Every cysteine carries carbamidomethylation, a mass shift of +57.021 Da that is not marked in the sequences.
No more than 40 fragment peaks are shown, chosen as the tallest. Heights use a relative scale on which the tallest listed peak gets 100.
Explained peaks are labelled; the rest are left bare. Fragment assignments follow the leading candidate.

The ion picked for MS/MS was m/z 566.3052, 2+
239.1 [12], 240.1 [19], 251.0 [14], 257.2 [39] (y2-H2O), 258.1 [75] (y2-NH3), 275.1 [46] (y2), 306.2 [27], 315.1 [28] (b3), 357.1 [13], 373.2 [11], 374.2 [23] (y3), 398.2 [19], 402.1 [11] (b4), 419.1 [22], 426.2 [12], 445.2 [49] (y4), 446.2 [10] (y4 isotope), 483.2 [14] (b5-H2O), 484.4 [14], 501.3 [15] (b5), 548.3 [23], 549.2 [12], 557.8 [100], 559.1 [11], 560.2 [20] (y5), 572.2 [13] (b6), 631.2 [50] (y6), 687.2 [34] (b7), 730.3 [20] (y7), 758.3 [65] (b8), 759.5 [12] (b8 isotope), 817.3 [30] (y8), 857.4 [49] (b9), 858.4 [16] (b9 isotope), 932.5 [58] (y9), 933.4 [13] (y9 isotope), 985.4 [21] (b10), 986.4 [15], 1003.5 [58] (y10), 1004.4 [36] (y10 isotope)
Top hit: KADSVADAVQK
P(correct): 99%
Other contenders: n/a
Modified residues: none
Formula: C47H82N14O18
Mass error: +2.4 ppm
Intensity explained: 71%
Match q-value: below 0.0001
From protein: UPF0735 ACT domain-containing protein YszB (yszB, P21204)
Species: Bacillus subtilis

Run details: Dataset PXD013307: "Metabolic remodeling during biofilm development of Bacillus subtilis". Species: Bacillus subtilis subsp. subtilis NCIB 3610 = ATCC 6051 = DSM 10. Proteins were digested with trypsin. Fragmentation was carried out by HCD. Fragment tolerance: 0.5 m/z.